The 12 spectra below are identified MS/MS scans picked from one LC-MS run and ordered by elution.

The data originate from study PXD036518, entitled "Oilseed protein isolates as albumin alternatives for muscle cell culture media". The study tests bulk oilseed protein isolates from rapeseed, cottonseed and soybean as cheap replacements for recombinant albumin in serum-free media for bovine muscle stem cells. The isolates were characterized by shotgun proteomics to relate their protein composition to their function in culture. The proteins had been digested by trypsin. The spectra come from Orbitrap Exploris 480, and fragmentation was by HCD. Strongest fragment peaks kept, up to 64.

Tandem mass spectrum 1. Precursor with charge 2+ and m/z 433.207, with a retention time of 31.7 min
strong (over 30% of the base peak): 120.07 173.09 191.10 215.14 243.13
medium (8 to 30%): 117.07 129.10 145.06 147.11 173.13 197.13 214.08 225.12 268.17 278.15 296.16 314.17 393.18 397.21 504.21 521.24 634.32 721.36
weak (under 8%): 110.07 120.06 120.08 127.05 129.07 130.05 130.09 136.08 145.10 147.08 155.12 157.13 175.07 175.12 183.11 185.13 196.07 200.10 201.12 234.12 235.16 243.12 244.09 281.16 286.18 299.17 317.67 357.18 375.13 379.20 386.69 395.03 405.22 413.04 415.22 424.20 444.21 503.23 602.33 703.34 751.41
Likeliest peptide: GSSLQDMK (confident)
Backbone bonds with an ion: 6 of 7 | Protein: Uncharacterized protein (LOC100306653, C6T0B5)
Ion assignments: a2 = 117.07; b2-H2O = 127.05; y1-H2O = 129.10; y1-NH3 = 130.09; b2 = 145.06; y1 = 147.11; b3-H2O = 214.08; y2 = 278.15; y5++ = 317.67; int. LQD = 357.18; int. QDM = 375.13; y3 = 393.18; p-H2O++ = 424.20; int. SLQD = 444.21; y4-H2O = 503.23; y4-NH3 = 504.21; y4 = 521.24; y5 = 634.32; y6-H2O = 703.34; y6 = 721.36

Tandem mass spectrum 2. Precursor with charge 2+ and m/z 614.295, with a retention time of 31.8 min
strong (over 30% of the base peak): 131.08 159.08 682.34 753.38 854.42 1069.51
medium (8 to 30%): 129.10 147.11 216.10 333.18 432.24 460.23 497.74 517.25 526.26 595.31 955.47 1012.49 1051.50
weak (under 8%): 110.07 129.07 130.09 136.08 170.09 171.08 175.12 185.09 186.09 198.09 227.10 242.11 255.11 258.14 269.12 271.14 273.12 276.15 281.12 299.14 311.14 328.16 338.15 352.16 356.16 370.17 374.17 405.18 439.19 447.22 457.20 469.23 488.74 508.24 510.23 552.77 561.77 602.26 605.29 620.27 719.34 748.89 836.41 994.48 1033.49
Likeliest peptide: SAGGTTASYVGEK (confident)
Backbone bonds with an ion: 11 of 12
Ion assignments: int. AG = 129.07; y1-H2O = 129.10; y1-NH3 = 130.09; a2 = 131.08; imm(Y) = 136.08; y1 = 147.11; b2 = 159.08; int. AGG = 186.09; b3-H2O = 198.09; b3 = 216.10; b4-H2O = 255.11; y2-H2O = 258.14; b4 = 273.12; y2 = 276.15; y3 = 333.18; b5-H2O = 356.16; b5 = 374.17; y4 = 432.24; b6-H2O = 457.20; y9-H2O++ = 469.23; y10-H2O++ = 497.74; y11-H2O++ = 526.26; y12-H2O++ = 561.77; y5 = 595.31; p-H2O++ = 605.29; y6 = 682.34; y7 = 753.38; y8-H2O = 836.41; y8 = 854.42; y9 = 955.47; y10-H2O = 994.48; y10 = 1012.49; y11-H2O = 1051.50; y11 = 1069.51

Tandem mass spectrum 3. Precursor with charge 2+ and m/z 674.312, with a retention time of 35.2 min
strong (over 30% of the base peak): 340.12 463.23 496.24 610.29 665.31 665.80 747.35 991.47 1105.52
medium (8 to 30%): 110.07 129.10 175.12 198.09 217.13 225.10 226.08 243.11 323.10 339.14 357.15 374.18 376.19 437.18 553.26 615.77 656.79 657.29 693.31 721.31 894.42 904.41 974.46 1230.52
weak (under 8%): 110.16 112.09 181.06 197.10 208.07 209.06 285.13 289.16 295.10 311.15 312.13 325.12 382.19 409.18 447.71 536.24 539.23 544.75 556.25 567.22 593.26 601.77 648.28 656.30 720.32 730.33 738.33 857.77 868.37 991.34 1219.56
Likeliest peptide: QNNPFHFSSNR (confident)
Backbone bonds with an ion: 10 of 10 | Protein: Cupin type-1 domain-containing protein (GLYMA_10G246500, A0A0R0HYM3)
Ion assignments: imm(H) = 110.07; imm(R-NH3) = 112.09; y1 = 175.12; b2-H2O = 225.10; b2-NH3 = 226.08; b2 = 243.11; int. FH = 285.13; y2 = 289.16; b3-H2O = 339.14; b3-NH3 = 340.12; b3 = 357.15; y6++ = 374.18; y3 = 376.19; int. PFH = 382.19; b4-NH3 = 437.18; y7++ = 447.71; y4 = 463.23; y8++ = 496.24; y9-NH3++ = 544.75; y9++ = 553.26; y10-NH3++ = 601.77; y5 = 610.29; p-H2O++ = 665.31; p-NH3++ = 665.80; b6-H2O = 720.32; b6-NH3 = 721.31; y6-NH3 = 730.33; b6 = 738.33; y6 = 747.35; b7-NH3 = 868.37; y7 = 894.42; y8 = 991.47; y9 = 1105.52; y10 = 1219.56

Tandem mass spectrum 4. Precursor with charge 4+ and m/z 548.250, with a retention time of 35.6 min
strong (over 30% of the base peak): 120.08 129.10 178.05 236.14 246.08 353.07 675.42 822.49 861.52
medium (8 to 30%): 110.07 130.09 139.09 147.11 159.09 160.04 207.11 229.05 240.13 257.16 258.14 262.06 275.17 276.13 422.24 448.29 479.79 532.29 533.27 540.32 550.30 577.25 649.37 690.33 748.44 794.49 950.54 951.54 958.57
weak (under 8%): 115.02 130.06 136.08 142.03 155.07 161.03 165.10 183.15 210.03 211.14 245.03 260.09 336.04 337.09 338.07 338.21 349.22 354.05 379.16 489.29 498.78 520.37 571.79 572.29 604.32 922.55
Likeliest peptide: KEQYSC[+57.0215]DHPPASWDWRK (fairly confident)
Backbone bonds with an ion: 5 of 16
Ion assignments: imm(H) = 110.07; y1-H2O = 129.10; y1-NH3 = 130.09; imm(Y) = 136.08; y1 = 147.11; imm(W) = 159.09; b2-H2O = 240.13; b2 = 258.14; y3 = 489.29; y9++ = 571.79; y9++ iso1 = 572.29; y4 = 604.32

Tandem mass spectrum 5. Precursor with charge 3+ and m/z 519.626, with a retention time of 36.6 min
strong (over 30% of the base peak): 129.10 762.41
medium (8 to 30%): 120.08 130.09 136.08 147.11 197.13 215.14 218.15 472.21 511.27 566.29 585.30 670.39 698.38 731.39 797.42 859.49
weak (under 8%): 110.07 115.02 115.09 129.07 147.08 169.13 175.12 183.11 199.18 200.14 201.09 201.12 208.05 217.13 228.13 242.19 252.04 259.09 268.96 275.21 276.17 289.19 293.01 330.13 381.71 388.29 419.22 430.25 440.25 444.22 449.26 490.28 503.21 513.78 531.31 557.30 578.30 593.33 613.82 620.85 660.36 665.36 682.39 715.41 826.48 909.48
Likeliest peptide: RGEEILKAEEIAAK (confident)
Backbone bonds with an ion: 10 of 13
Ion assignments: y1-H2O = 129.10; y1-NH3 = 130.09; y1 = 147.11; y2-H2O = 200.14; y2-NH3 = 201.12; y2 = 218.15; y3 = 289.19; int. AEE = 330.13; y8++ = 430.25; b8-H2O++ = 440.25; a4 = 444.22; b8++ = 449.26; b4 = 472.21; b9++ = 513.78; y5 = 531.31; a5 = 557.30; b10++ = 578.30; b5 = 585.30; y6 = 660.36; a6 = 670.39; b6 = 698.38; y7 = 731.39; b7 = 826.48; y8 = 859.49

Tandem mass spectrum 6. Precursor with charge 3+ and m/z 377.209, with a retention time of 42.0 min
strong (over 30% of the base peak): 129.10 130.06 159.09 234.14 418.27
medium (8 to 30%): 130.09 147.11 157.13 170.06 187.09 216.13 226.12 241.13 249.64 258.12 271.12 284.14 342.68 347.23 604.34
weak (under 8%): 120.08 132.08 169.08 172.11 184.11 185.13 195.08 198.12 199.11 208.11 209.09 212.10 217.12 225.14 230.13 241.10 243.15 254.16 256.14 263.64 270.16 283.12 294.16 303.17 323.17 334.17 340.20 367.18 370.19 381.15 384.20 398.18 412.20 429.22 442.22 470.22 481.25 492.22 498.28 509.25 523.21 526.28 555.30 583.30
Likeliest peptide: KNPWWAISK (confident)
Backbone bonds with an ion: 7 of 8 | Protein: Uncharacterized protein (LOC100798239, I1KYW3)
Ion assignments: y1-H2O = 129.10; y1-NH3 = 130.09; y1 = 147.11; int. AI-CO = 157.13; imm(W) = 159.09; int. NP-CO = 184.11; int. AI = 185.13; int. NP = 212.10; y2-H2O = 216.13; y2-NH3 = 217.12; b2-H2O = 225.14; b2-NH3 = 226.12; int. WA-CO = 230.13; y2 = 234.14; b2 = 243.15; int. PW-CO = 256.14; int. WA = 258.12; b4++ = 263.64; int. PW = 284.14; y5-NH3++ = 294.16; b3-NH3 = 323.17; b3 = 340.20; y3 = 347.23; int. NPW = 398.18; y4 = 418.27; int. PWW = 470.22; a4 = 498.28; b4-NH3 = 509.25; b4 = 526.28; y5 = 604.34

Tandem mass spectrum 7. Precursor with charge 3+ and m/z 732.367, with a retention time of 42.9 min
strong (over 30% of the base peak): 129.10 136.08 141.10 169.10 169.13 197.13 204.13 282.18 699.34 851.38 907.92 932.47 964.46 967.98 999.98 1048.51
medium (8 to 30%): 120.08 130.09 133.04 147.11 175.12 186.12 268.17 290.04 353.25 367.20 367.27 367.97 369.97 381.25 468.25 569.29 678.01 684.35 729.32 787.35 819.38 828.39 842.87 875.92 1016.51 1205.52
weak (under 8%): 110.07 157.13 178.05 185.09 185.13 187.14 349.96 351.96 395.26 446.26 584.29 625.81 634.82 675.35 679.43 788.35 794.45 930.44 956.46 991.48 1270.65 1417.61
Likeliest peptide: VPALIQRPDM[+15.9949]ETVC[+57.0215]TTYGK (confident)
Backbone bonds with an ion: 15 of 18
Ion assignments: y1-H2O = 129.10; y1-NH3 = 130.09; imm(C(cam)) = 133.04; imm(Y) = 136.08; int. PA-CO = 141.10; y1 = 147.11; int. AL-CO = 157.13; int. PA = 169.10; a2 = 169.13; int. AL = 185.13; y2-H2O = 186.12; b2 = 197.13; y2 = 204.13; b3 = 268.17; int. PAL = 282.18; a4 = 353.25; y3 = 367.20; b4 = 381.25; int. PALI = 395.26; y4 = 468.25; y5 = 569.29; b12-H2O++ = 675.35; b12++ = 684.35; y18+++ = 699.34; y6 = 729.32; y13++ = 787.35; y14-CH4SO++ = 819.38; y7 = 828.39; y14-NH3++ = 842.87; y14++ = 851.38; y15-CH4SO++ = 875.92; y15++ = 907.92; y16-CH4SO++ = 932.47; y16++ = 964.46; y17-CH4SO++ = 967.98; y17++ = 999.98; y18-CH4SO++ = 1016.51; y18++ = 1048.51; y10 = 1205.52; y12 = 1417.61

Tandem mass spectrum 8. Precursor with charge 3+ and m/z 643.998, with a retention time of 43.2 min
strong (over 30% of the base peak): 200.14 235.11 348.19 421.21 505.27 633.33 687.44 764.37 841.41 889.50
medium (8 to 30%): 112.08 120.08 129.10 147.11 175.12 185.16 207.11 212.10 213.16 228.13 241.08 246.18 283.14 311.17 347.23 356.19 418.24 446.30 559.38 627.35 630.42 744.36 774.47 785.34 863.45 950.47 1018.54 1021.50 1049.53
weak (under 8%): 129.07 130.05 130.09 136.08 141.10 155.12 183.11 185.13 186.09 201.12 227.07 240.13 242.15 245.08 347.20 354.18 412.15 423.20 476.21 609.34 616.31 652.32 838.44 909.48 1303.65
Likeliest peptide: VLGQTQPGGAASVMQSAATR (confident)
Backbone bonds with an ion: 12 of 19
Ion assignments: y1 = 175.12; a2 = 185.16; int. GGA = 186.09; int. PGG = 212.10; b2 = 213.16; int. QPG = 283.14; y3 = 347.20; int. PGGAA = 354.18; y4 = 418.24; y5 = 505.27; b6-H2O = 609.34; y6-NH3 = 616.31; b6 = 627.35; y6 = 633.33; y14++ = 652.32; y7 = 764.37; b9 = 838.44; y8 = 863.45; b10 = 909.48; y9 = 950.47; y10 = 1021.50; b12-H2O = 1049.53; y14 = 1303.65
Apparently also in the isolation window: NLQGENEEEDSGAIVTVK/3 at m/z 644.64, with y1 = 147.11; b2 = 228.13; y2 = 246.18; y3 = 347.23; b3 = 356.19; y4 = 446.30; y5 = 559.38; y6 = 630.42; y7 = 687.44; y8 = 774.47; b7 = 785.34; y9 = 889.50; y10 = 1018.54

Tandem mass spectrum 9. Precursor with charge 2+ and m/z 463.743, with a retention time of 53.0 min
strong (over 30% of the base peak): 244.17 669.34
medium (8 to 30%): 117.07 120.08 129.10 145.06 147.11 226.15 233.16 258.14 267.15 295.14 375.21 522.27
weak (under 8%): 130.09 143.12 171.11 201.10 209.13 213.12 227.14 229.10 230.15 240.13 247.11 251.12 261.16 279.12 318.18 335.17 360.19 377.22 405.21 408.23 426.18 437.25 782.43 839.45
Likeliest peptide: SGLFFMPK (confident)
Backbone bonds with an ion: 7 of 7 | Protein: DUF1264 domain-containing protein (LOC100306351, I1LN49)
Ion assignments: a2 = 117.07; imm(F) = 120.08; y1-H2O = 129.10; y1-NH3 = 130.09; int. GL-CO = 143.12; b2 = 145.06; y1 = 147.11; int. GL = 171.11; int. MP-CO = 201.10; y2-H2O = 226.15; y2-NH3 = 227.14; int. MP = 229.10; a3 = 230.15; int. LF-CO = 233.16; b3-H2O = 240.13; y2 = 244.17; int. FM-CO = 251.12; b3 = 258.14; int. LF = 261.16; int. FF-CO = 267.15; int. FM = 279.12; int. FF = 295.14; int. GLF = 318.18; y5++ = 335.17; y3 = 375.21; a4 = 377.22; b4 = 405.21; int. LFF = 408.23; int. FFM = 426.18; y4 = 522.27; y5 = 669.34; y6 = 782.43; y7 = 839.45

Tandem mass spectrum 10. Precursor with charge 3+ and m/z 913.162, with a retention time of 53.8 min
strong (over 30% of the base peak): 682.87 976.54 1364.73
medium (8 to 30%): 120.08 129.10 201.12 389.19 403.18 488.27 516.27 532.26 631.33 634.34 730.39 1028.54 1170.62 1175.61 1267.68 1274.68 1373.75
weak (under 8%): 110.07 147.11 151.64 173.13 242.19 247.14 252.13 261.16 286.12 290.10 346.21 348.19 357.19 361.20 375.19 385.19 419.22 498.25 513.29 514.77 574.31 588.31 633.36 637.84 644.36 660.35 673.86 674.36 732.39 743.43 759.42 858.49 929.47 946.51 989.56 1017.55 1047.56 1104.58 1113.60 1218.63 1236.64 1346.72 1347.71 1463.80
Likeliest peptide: ISSDLKPGMVFVVPPGHPFVTIASNK (confident)
Backbone bonds with an ion: 17 of 25
Ion assignments: imm(H) = 110.07; imm(F) = 120.08; y1-H2O = 129.10; y1 = 147.11; a2 = 173.13; b2 = 201.12; int. LK = 242.19; int. VF = 247.14; int. PPG = 252.13; y2 = 261.16; int. PGM = 286.12; int. SSD = 290.10; int. VFV = 346.21; y3 = 348.19; a4 = 375.19; int. PPGH = 389.19; b4 = 403.18; y4 = 419.22; a5 = 488.27; b5-H2O = 498.25; b10++ = 514.77; b5 = 516.27; int. PGMVF = 532.26; b11++ = 588.31; int. PGMVFV = 631.33; y12++ = 634.34; b12++ = 637.84; b6 = 644.36; y13-H2O++ = 673.86; y13-NH3++ = 674.36; y13++ = 682.87; b9 = 929.47; y9 = 976.54; b10 = 1028.54; y20++ = 1047.56; y10 = 1113.60; y11 = 1170.62; b11 = 1175.61; y12 = 1267.68; b12 = 1274.68; y13-H2O = 1346.72; y13-NH3 = 1347.71; y13 = 1364.73; b13 = 1373.75; y14 = 1463.80

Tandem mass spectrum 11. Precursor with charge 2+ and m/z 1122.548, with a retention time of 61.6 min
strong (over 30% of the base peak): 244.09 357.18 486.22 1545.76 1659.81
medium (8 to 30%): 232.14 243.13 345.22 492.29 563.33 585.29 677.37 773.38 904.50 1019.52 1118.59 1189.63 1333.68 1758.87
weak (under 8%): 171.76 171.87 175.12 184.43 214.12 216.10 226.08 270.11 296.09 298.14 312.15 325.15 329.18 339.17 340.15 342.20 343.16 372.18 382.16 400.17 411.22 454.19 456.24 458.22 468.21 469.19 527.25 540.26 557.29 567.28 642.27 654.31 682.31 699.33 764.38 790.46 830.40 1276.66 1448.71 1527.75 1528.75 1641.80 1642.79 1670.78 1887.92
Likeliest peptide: NELEVNPDGSAVDNLNAFLGR (confident)
Backbone bonds with an ion: 19 of 20
Ion assignments: y1 = 175.12; int. VN = 214.12; a2 = 216.10; b2-H2O = 226.08; y2 = 232.14; int. EL = 243.13; b2 = 244.09; int. PDG = 270.11; int. EVN-H2O = 325.15; a3 = 329.18; b3-H2O = 339.17; b3-NH3 = 340.15; int. LEV = 342.20; int. EVN = 343.16; y3 = 345.22; b3 = 357.18; int. ELE = 372.18; int. LEVN = 456.24; a4 = 458.22; b4-H2O = 468.21; b4-NH3 = 469.19; b4 = 486.22; y4 = 492.29; int. PDGSAV = 527.25; a5 = 557.29; y5 = 563.33; b5-H2O = 567.28; b5 = 585.29; y6 = 677.37; b6-NH3 = 682.31; b6 = 699.33; y15-H2O++ = 764.38; y15++ = 773.38; y7 = 790.46; y16++ = 830.40; y8 = 904.50; y9 = 1019.52; y10 = 1118.59; y11 = 1189.63; y12 = 1276.66; y13 = 1333.68; y14 = 1448.71; y15-H2O = 1527.75; y15-NH3 = 1528.75; y15 = 1545.76; y16-H2O = 1641.80; y16-NH3 = 1642.79; y16 = 1659.81; y17 = 1758.87; y18 = 1887.92

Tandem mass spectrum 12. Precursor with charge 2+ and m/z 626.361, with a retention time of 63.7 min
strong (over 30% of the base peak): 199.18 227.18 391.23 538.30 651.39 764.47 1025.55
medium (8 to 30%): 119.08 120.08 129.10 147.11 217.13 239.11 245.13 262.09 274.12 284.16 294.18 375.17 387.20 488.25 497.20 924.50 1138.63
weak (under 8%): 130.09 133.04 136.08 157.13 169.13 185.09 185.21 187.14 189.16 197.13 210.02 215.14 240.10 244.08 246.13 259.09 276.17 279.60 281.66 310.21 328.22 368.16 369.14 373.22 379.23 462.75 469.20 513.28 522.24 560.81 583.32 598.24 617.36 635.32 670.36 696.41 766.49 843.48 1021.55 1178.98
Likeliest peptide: LLTC[+57.0215]IIFPFK (confident)
Backbone bonds with an ion: 9 of 9 | Protein: WBb98N11.9 protein (LOC100306609, C6T049)
Ion assignments: imm(F) = 120.08; y1-H2O = 129.10; y1-NH3 = 130.09; imm(C(cam)) = 133.04; y1 = 147.11; int. LT-CO = 187.14; int. LT-H2O = 197.13; a2 = 199.18; int. LT = 215.14; int. FP-CO = 217.13; b2 = 227.18; int. TC[+57.0215]-H2O = 244.08; int. FP = 245.13; int. C[+57.0215]I-CO = 246.13; int. TC[+57.0215] = 262.09; int. C[+57.0215]I = 274.12; y2-H2O = 276.17; y2 = 294.18; b3-H2O = 310.21; b3 = 328.22; y3-H2O = 373.22; int. LTC[+57.0215] = 375.17; int. C[+57.0215]II = 387.20; y3 = 391.23; y7++ = 462.75; b4 = 488.25; y8++ = 513.28; y4 = 538.30; y9-H2O++ = 560.81; b5-H2O = 583.32; p-H2O++ = 617.36; y5 = 651.39; b6-H2O = 696.41; y6 = 764.47; b7-H2O = 843.48; y7 = 924.50; y8 = 1025.55; y9 = 1138.63